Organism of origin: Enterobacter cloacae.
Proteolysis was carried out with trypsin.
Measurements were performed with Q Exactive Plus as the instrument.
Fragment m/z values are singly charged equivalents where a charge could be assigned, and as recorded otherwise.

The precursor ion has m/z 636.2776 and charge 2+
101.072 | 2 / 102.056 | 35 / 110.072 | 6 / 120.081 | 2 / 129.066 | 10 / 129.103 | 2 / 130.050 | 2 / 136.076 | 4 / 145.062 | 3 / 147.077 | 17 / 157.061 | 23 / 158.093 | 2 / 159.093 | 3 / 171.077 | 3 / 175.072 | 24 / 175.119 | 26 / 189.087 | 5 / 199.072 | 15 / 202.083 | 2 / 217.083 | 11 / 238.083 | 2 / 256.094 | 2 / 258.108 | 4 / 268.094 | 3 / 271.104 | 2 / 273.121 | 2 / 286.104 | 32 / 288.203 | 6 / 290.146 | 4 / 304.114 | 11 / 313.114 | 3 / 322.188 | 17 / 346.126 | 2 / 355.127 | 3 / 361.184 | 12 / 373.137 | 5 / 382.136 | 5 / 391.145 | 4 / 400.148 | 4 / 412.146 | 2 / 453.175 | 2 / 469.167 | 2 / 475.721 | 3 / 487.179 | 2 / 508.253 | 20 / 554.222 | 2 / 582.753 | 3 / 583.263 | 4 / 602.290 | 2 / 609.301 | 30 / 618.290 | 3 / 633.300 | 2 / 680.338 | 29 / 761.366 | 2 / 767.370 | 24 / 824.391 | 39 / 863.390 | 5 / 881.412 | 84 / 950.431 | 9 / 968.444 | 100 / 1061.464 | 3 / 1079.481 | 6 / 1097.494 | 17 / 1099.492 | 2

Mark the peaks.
[(175.119, "y1+ +R"), (290.146, "y2+ +D"), (361.184, "y3+ +A"), (508.253, "y4+ +F"), (609.301, "y5+ +T"), (680.338, "y6+ +A"), (767.370, "y7+ +S"), (824.391, "y8+ +G"), (881.412, "y9+ +G"), (968.444, "y10+ +S"), (1097.494, "y11+ +E"), (175.072, "b2+ +SS"), (304.114, "b3+ +E"), (391.145, "b4+ +S"), (158.093, "y1-NH3+"), (273.121, "y2-NH3+"), (950.431, "y10-H2O+"), (475.721, "y10-H2O++"), (1079.481, "y11-H2O+"), (157.061, "b2-H2O+"), (286.104, "b3-H2O+"), (373.137, "b4-H2O+"), (487.179, "b6-H2O+"), (147.077, "a2+"), (145.062, "internal SG"), (189.087, "internal SE-CO"), (199.072, "internal SE-H2O"), (202.083, "internal SGG"), (217.083, "internal SE"), (102.056, "Imm-E"), (120.081, "Imm-F")]

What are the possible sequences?
SSESGGSATFADR (prob. 99%)

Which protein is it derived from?
Maltoporin (lamB, A0AAW6NPT5), residues 172 to 184 (not unique: other genes encoding it, 1).

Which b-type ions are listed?
b2, b3 and b4.

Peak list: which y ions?
y1, y2, y3, y4, y5, y6, y7, y8, y9, y10 and y11.

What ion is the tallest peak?
m/z 968.444 = y10+; the last 10 residues (SGGSATFADR), charge 1+.